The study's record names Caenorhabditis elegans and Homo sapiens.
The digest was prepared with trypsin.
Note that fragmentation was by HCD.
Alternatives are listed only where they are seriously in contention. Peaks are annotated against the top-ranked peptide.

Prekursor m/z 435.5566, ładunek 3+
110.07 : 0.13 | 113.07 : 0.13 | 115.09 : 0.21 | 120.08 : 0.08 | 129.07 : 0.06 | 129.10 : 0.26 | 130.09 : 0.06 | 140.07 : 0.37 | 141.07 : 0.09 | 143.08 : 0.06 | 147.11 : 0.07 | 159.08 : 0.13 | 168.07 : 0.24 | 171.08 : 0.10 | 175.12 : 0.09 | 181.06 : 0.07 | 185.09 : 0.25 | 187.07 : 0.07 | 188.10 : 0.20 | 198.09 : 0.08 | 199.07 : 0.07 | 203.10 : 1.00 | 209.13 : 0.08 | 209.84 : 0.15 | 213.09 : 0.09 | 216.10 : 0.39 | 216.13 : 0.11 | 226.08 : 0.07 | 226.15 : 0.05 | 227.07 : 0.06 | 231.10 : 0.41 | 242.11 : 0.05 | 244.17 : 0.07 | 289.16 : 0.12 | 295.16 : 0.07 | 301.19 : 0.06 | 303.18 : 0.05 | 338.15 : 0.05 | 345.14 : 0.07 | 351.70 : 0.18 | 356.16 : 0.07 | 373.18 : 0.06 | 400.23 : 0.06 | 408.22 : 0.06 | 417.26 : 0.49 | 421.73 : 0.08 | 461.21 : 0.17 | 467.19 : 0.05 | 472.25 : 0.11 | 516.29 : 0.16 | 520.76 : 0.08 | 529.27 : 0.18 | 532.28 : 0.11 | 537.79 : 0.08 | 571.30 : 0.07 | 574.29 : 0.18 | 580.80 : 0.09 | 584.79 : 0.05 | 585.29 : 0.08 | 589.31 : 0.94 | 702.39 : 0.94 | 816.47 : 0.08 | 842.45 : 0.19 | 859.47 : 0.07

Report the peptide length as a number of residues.
Residues: 11.

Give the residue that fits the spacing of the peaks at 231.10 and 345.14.
Here the gap is 114.04, a match for asparagine (N) with its residue mass of 114.04.

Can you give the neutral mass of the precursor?
With 1.00728 as the proton mass, (m/z − 1.00728) × 3 = 1303.648 Da.

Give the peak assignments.
203.10 a2 | 589.31 y5 | 702.39 y6 | 417.26 y3 | 231.10 b2 | 216.10 int NT | 129.10 y1-H2O | 188.10 int NT-CO | 842.45 y7-NH3 | 529.27 y9-NH3 2+ | 351.70 y6 2+ | 472.25 y8-NH3 2+ | 532.28 y4 | 213.09 b2-H2O | 421.73 y7-NH3 2+ | 198.09 int NT-H2O | 209.13 y3 2+ | 537.79 y9 2+ | 295.16 y5 2+ | 571.30 y5-H2O | 859.47 y7 | 345.14 b3 | 147.11 y1 | 400.23 y3-NH3 | 130.09 y1-NH3 | 373.18 int NTR(cit)

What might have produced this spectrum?
TENTR(cit)LGDNRK
Certainty: 0.90